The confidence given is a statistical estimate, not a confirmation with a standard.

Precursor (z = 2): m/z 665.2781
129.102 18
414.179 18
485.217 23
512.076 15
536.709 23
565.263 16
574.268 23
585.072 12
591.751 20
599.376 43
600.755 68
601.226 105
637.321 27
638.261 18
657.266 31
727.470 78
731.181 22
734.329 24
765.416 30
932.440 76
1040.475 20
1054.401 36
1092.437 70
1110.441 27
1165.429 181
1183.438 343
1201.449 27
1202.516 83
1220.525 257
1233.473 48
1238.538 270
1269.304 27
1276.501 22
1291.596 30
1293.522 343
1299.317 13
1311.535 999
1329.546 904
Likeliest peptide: EC[Carbamidomethyl]C[Carbamidomethyl]DKPLLEK and a calcium ion in place of two protons (+37.947 Da), position not fixed by the fragments (90%)
Organism: Bos taurus
Precursor neutral mass: 1328.542 Da
Peak identities:
129.102: y1-H2O
585.072: b4-H2O
591.751: y9-H2O²⁺
599.376: y5
600.755: y9²⁺
727.470: y6
731.181: b5
1040.475: y8
1054.401: b8
1165.429: b9-H2O
1183.438: b9
1329.546: precursor

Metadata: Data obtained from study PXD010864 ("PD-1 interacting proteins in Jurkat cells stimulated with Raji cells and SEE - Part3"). The sample material stems from Homo sapiens. Experimental condition: strain: Jurkat T cells with Raji B cells; material: cell lysate; extract: Strep-Tactin affinity purification of PD-1 complexes. The protease used was trypsin. Acquired on Orbitrap Fusion Lumos. Charge deconvolution was applied to those fragments whose charge was readable.